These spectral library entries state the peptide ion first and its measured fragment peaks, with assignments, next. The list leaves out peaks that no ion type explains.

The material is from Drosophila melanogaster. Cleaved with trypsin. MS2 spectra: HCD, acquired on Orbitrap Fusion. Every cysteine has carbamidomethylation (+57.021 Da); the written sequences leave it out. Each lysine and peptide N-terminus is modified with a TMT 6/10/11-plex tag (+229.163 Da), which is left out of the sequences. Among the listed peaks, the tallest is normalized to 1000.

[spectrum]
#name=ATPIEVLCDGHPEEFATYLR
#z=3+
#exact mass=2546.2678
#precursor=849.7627
      M/Z    height annotation
  110.071      1000     Imm-H
  120.081        95     Imm-F
  133.043        85 Imm-C(cam)
  136.075       181     Imm-Y
  167.092       155 internal-GH-CO
  175.119       206        y1
  195.087        80 internal-GH
  199.108        62 internal-TP
  227.102        78 internal-PE
  230.170       500 intact tag
  301.207       142        b1
  333.085        50 internal-CDG
  340.186        72 internal-PIE
  356.145        79 internal-PEE
  374.260        63        a2
  402.254       256        b2
  439.254        44 internal-PIEV
  584.398        59        a4
  612.391       179        b4
  623.351        50        y5
  713.439        58        a5
  741.434       583        b5
  770.417       117        y6
  812.508        43        a6
  840.501       292        b6
  899.460       128        y7
  953.587       121        b7
 1028.505        89        y8
 1125.555       789        y9
 1228.640        90        b9
 1285.663       124       b10
 1319.639        50       y11
 1320.641        75     y11+i
 1594.695        64       y13
Certainty: near certain